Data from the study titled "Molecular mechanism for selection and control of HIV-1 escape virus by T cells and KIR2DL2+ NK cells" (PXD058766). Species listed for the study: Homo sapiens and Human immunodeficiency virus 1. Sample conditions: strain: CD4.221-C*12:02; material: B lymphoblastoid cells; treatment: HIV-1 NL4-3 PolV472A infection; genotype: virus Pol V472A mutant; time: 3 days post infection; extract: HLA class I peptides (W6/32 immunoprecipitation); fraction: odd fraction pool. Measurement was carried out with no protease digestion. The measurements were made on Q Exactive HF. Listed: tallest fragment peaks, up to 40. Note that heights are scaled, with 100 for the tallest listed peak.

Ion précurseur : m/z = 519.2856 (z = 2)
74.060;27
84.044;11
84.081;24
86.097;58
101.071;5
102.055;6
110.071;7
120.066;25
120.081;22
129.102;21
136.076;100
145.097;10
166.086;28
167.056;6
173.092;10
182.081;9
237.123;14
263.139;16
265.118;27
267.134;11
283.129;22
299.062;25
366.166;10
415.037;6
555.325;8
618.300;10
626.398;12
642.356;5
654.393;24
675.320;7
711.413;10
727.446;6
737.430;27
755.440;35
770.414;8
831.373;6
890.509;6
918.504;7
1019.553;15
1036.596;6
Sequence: VIRDAVTYT
ID confidence: very high
Elemental formula: C46H76N12O15; Calculated monoisotopic mass: 1036.5553 Da; Precursor error: +1.3 ppm; Matched intensity: 58%; Bond coverage: 4 of 8; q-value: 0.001; Protein match: Histone H4 (H4C1, P62805); Position in protein: 66-74; Observed mass: 1036.557 Da; Residues whose order the peaks leave open: V1-A5
Peaks accounted for: {"immonium T": 74.06, "immonium L/I": 86.10, "y1-H2O": 102.06, "y1": 120.07, "immonium Y": 136.08, "y2-H2O": 265.12, "y2": 283.13, "y3-H2O": 366.17, "b5": 555.33, "a6": 626.40, "b6": 654.39, "a7": 727.45, "b7-H2O": 737.43, "b7": 755.44, "a8": 890.51, "b8": 918.50}